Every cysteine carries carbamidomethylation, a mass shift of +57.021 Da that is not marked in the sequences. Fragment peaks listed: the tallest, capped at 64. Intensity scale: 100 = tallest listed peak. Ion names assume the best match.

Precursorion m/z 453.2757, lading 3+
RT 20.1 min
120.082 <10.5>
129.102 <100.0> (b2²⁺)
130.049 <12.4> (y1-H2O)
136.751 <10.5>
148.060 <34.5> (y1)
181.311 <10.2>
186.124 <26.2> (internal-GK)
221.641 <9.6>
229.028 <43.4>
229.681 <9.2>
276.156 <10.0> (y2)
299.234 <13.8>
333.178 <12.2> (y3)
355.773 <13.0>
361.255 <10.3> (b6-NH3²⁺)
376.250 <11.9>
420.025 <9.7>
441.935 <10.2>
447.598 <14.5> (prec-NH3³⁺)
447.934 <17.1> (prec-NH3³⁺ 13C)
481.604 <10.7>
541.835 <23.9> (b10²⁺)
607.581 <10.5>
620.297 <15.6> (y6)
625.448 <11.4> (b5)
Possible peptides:
- KKRVLLGETGKE (firm, 99%)
Calculated monoisotopic mass: 1356.8089 Da; Explained intensity: 62%; Bonds covered: 6 of 11; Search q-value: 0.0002; Source protein: Small ribosomal subunit protein uS17 (RPS11, P62280); Protein positions: 20-31; Protein's organism: Homo sapiens; Neutral mass: 1356.805 Da; Stretches of unproven order: R3-L5, G7-T9

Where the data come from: The sample under study is from Homo sapiens. Experimental condition: material: frontal cortex; clinical group: Alzheimer's disease. Enzymatic digestion was performed using Lys-N. Mass spectrometer Orbitrap Eclipse, fragmentation HCD.